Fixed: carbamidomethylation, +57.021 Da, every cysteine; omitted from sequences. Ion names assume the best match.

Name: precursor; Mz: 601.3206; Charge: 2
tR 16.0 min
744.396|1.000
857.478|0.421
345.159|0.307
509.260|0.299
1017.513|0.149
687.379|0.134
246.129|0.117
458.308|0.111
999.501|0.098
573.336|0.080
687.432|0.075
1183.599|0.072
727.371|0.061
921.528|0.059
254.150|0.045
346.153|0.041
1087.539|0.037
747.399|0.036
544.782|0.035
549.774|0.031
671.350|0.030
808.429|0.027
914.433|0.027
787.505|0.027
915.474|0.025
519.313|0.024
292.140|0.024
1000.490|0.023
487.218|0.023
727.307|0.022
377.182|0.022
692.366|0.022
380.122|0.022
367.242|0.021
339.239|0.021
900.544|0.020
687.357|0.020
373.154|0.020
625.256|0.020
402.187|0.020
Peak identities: 345.159 (b3+), 458.308 (y4+), 509.260 (y9++), 544.782 (y10++), 573.336 (y5+), 687.379 (y6+), 727.307 (b7-NH3+), 727.371 (y7-NH3+), 744.396 (y7+), 857.478 (y8+), 914.433 (b9+), 999.501 (y9-H2O+), 1000.490 (y9-NH3+), 1017.513 (y9+)
Proposed sequence: LACLGNDGILR - 99%
Formula: C50H88N16O16S | Theoretical neutral mass: 1200.6285 Da | Precursor mass error: -1.5 ppm | Explained intensity: 75% | Bonds covered: 8 of 10 | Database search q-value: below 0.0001 | Species: Saccharomyces cerevisiae | Order not shown by the fragments: G8-I9, L10-R11

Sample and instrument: The sample was sourced from Saccharomyces cerevisiae. Enzyme used for proteolysis: trypsin. What were the spectra measured on? timsTOF Pro.